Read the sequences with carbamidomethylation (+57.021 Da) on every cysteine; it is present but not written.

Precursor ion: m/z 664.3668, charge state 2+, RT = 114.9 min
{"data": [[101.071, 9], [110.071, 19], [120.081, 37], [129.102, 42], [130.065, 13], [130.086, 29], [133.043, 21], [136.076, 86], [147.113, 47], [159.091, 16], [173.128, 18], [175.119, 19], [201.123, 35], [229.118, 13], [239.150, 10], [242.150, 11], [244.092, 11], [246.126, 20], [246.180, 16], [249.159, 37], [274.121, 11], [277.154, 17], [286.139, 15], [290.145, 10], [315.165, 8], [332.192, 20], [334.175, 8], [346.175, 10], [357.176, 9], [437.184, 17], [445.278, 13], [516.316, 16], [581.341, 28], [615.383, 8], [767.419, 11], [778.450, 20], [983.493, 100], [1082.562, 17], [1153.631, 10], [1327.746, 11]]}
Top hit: VRLPDWTDVVK (probable)
Formula: C61H98N16O17
Theoretical neutral mass: 1326.7296 Da
Intensity explained: 36%
Cleavages seen: 5 of 10
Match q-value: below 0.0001
Assigned peaks: 983.49: b8 | 147.11: y1 | 129.10: y1-H2O | 130.09: y1-NH3 | 581.34: b5 | 1082.56: b9 | 246.18: y2 | 159.09: imm. W | 767.42: b6 | 239.15: b2-NH3

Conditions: Source organism: Schistosoma mansoni. Enzymatic digestion was performed using trypsin.